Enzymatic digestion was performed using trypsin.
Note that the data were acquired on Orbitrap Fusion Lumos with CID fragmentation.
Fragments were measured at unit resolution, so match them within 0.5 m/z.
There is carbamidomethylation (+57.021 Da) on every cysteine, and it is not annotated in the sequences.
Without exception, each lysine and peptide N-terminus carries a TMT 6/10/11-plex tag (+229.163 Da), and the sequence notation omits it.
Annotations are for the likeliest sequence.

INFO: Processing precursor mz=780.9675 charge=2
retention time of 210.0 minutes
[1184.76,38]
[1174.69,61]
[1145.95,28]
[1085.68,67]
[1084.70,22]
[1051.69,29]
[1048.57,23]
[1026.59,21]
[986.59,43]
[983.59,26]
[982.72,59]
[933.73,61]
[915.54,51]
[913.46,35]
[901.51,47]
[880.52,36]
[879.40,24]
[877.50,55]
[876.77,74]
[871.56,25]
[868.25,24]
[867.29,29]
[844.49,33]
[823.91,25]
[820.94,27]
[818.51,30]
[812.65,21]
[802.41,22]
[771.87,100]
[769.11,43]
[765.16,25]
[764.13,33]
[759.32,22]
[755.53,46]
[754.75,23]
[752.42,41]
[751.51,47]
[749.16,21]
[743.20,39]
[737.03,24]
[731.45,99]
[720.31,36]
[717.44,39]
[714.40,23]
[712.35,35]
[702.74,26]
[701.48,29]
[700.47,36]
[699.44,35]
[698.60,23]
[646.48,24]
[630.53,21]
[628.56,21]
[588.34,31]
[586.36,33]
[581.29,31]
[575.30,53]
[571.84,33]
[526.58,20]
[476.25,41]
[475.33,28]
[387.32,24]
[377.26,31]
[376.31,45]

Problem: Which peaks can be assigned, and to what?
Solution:
y(3) +VIR: 387.32
y(7): 844.49
y(8) +A: 915.54
y(9) +A: 986.59
y(10) +V: 1085.68
y(11) +V: 1184.76
b(2) +FV: 476.25
b(3) +V: 575.30
b(4) +A: 646.48
b(5) +A: 717.44
b(6) +T: 818.51
b(9) +LQD: 1174.69
b(5)-H2O: 699.44
prec-H2O(2+): 771.87

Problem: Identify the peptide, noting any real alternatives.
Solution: FVVAATLQDVIR, 99%

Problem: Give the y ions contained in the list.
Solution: y3, y7, y8, y9, y10 and y11.

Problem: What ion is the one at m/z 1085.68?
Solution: m/z: 1085.68 | Ion: y(10) | Description: the last 10 residues (VAATLQDVIR), charge 1+